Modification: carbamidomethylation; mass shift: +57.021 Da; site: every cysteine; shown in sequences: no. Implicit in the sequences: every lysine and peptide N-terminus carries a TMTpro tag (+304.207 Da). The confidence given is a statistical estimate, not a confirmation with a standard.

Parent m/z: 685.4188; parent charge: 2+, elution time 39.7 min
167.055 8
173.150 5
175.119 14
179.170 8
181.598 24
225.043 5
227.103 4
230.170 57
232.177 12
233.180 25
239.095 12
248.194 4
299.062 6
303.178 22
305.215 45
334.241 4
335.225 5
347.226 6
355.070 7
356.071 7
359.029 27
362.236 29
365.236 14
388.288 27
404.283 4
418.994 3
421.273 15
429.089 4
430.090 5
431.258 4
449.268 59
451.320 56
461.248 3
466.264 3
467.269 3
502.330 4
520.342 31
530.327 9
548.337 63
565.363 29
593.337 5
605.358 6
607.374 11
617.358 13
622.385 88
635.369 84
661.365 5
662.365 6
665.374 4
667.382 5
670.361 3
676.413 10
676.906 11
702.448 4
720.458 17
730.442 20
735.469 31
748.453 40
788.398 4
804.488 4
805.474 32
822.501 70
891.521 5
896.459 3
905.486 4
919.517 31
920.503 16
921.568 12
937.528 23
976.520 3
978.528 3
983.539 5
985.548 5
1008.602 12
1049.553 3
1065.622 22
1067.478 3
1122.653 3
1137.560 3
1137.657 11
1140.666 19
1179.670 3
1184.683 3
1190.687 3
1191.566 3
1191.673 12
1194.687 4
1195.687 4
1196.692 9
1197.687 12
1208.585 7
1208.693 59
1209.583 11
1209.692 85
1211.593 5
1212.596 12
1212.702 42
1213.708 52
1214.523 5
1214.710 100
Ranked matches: {"GSVSLGNK": "firm, 99%"}
Calculated mass: 1368.8222 Da
Precursor error: +0.6 ppm
Matched intensity: 48%
Cleavages seen: 7 of 7
Neutral mass: 1368.823 Da
Annotated peaks:
whole tag	305.215
a1	334.241
b1	362.236
a2	421.273
b2-H2O	431.258
b2	449.268
y1	451.320
a3	520.342
b3-H2O	530.327
b3	548.337
y2	565.363
y3-NH3	605.358
a4	607.374
b4-H2O	617.358
y3	622.385
b4	635.369
precursor-H2O²⁺	676.413
precursor-NH3²⁺	676.906
a5	720.458
b5-H2O	730.442
y4	735.469
b5	748.453
y5-H2O	804.488
b6	805.474
y5	822.501
a7	891.521
b7	919.517
y6	921.568
y7	1008.602

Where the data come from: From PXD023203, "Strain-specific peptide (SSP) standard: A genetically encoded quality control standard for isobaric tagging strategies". The material is from Mus musculus. Sample conditions: material: liver; mixed channels: liver from 8 mouse strains (129S1/SvImJ, A/J, C57BL/6J, CAST/EiJ, NOD/ShiLtJ, NZO/HlLtJ, PWK/PhJ, WSB/EiJ). Protein digestion was performed with trypsin. The spectra come from Orbitrap Eclipse, and fragmentation was by HCD.